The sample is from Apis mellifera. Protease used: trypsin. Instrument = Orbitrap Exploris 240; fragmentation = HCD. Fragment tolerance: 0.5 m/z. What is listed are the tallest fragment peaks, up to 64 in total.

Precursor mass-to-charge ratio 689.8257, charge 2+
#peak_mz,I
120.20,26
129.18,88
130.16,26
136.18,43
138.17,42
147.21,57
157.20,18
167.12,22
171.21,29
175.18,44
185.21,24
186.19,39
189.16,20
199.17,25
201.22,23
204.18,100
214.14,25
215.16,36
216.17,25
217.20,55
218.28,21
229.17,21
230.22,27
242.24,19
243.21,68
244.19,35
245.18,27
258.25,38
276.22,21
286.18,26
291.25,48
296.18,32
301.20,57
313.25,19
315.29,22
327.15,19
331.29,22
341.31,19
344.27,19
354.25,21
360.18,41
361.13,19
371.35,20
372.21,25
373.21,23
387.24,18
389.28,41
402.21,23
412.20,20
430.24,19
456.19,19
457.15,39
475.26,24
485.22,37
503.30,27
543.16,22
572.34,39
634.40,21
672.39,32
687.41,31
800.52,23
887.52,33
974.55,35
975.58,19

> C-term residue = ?
R, arginine.

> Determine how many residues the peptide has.
13 amino acid residues.

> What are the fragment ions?
  175.18 y1 +R
  371.35 y3 +PV
  572.34 y5 +NS
  687.41 y6 +D
  344.27 y6++
  800.52 y7 +I
  887.52 y8 +S
  974.55 y9 +S
  217.20 b2 +TD
  157.20 y1-H2O
  354.25 y3-NH3
  199.17 b2-H2O
  286.18 b3-H2O
  387.24 b4-H2O
  189.16 a2
  276.22 a3
  975.58 y9 isotope

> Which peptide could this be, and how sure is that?
- TDSTSSIDNSPVR [high]

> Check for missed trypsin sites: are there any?
None were missed.